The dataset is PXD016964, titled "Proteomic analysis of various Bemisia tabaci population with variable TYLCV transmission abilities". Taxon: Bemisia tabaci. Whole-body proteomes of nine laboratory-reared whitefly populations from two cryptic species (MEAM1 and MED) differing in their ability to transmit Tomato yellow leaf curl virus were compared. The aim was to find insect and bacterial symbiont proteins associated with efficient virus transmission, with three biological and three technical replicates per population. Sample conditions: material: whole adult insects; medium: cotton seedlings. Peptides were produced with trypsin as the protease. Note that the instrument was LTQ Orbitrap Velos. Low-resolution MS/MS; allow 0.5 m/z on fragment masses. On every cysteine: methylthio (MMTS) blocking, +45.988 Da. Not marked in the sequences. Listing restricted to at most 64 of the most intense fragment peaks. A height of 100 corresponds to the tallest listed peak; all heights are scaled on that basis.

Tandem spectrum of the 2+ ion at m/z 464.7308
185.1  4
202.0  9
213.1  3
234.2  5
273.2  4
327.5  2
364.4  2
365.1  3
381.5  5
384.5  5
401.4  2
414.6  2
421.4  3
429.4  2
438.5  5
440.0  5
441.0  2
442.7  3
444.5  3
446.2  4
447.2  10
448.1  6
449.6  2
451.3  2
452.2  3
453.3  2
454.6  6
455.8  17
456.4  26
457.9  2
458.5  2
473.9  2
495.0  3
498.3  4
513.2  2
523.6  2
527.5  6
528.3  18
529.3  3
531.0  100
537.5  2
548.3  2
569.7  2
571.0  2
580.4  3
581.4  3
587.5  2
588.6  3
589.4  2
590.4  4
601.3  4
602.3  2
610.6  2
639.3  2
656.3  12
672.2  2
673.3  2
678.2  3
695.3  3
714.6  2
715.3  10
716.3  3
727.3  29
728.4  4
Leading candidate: SNAQFFSK - 99%
Calculated monoisotopic mass: 927.4450 Da
Precursor error: +2.2 ppm
Intensity explained: 28%
Bonds covered: 5 of 7
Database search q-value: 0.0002
From protein: Aubergine-like protein (BEMITA_LOCUS6765, A0A7S5HGM6)
Residues: 512-519
Observed mass: 927.447 Da
Order taken from the database: S1-N2, S7-K8
Fragment ions:
mz,ion
234.2,y2 +SK
528.3,y4 +FF
656.3,y5 +Q
727.3,y6 +A
202.0,b2 +SN
273.2,b3 +A
548.3,b5 +QF
695.3,b6 +F
185.1,b2-NH3
678.2,b6-NH3
455.8,prec-H2O++
529.3,y4 13C
728.4,y6 13C